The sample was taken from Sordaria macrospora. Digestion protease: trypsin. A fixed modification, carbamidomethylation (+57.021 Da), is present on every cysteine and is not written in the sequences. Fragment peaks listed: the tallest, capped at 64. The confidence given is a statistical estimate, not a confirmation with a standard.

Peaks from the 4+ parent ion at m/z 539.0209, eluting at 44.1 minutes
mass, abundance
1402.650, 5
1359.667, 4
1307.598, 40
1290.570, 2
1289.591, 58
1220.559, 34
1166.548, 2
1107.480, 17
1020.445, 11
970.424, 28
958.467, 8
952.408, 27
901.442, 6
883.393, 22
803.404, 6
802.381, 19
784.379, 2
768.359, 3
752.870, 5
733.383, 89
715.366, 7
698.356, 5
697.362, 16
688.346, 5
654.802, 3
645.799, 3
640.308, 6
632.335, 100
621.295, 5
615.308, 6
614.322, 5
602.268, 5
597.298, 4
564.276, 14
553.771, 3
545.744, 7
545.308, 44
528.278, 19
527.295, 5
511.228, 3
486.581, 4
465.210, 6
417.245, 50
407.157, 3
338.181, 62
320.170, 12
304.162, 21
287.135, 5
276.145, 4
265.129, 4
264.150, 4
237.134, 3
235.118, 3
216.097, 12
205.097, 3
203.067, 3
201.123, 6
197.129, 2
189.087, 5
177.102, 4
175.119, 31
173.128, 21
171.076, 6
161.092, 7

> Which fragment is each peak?
175.12: y1 +R, 304.16: y2 +E, 417.25: y3 +I, 545.31: y4 +Q, 632.34: y5 +S, 733.38: y6 +T, 201.12: b2 +TV, 338.18: b3 +H, 564.28: b5 +PE, 802.38: b7 +TH, 901.44: b8 +V, 958.47: b9 +G, 1220.56: b11 +FD, 1307.60: b12 +S, 287.14: y2-NH3, 527.30: y4-H2O, 528.28: y4-NH3, 264.15: y4-H2O++, 614.32: y5-H2O, 615.31: y5-NH3, 715.37: y6-H2O, 320.17: b3-H2O, 784.38: b7-H2O, 1289.59: b12-H2O, 173.13: a2, 161.09: int TS-CO, 171.08: int TS-H2O, 177.10: int GF-CO, 189.09: int TS, 203.07: int DS, 205.10: int GF, 216.10: int SQ, 235.12: int HP, 237.13: int VH, 407.16: int GFDS, 465.21: int HPET, 621.30: int PETHVG

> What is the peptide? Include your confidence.
TVHPETHVGFDSITSQIER
Reliability: 99%

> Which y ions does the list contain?
y1, y2, y3, y4, y5 and y6.

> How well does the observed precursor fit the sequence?
The error is -0.2 ppm relative to the theoretical m/z of 539.0210.

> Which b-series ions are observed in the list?
b2, b3, b5, b7, b8, b9, b11 and b12.

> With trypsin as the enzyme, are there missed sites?
None present.